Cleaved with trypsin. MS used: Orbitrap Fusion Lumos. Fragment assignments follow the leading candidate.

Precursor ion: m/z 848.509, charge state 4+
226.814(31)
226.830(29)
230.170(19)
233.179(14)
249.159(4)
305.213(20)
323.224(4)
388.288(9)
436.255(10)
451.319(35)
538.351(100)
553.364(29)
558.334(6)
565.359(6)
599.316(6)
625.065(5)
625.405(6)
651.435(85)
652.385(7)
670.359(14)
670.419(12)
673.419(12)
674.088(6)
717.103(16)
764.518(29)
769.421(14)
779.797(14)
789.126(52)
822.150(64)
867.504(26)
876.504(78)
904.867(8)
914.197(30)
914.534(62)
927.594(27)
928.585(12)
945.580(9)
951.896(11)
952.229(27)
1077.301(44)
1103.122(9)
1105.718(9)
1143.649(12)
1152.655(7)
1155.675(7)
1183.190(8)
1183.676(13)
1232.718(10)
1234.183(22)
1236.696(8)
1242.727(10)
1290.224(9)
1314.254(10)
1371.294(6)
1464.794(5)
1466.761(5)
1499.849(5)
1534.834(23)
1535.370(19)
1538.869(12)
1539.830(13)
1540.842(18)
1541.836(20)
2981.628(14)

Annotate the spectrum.
y1 +K[TMTpro] 451.319, y2 +S 538.351, y3 +L 651.435, y4 +I 764.518, y8 1242.727, y14 2+ 1143.649, b4 673.419, b5 +K[TMTpro] 1105.718, b5 2+ 553.364, b7 2+ +PH 670.419, b9 3+ +TK[TMTpro] 625.065, b10 3+ +F 674.088, b11 3+ +E 717.103, b13 2+ +SE 1183.190, b13 3+ 789.126, b14 2+ +V 1232.718, b14 3+ 822.150, b15 2+ +Y 1314.254, b15 3+ 876.504, b16 3+ +I 914.197, b17 3+ +L 951.896, b9-NH3 2+ 928.585, intact tag 305.213, b9 3+ iso1 625.405, b16 3+ iso1 914.534, b17 3+ iso1 952.229

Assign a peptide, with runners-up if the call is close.
* [TMTpro]-PGTIK[TMTpro]PHTK[TMTpro]FESEVYILSK[TMTpro] (prob. 99%)

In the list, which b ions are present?
b4, b5, b7, b9, b10, b11, b13, b14, b15, b16 and b17.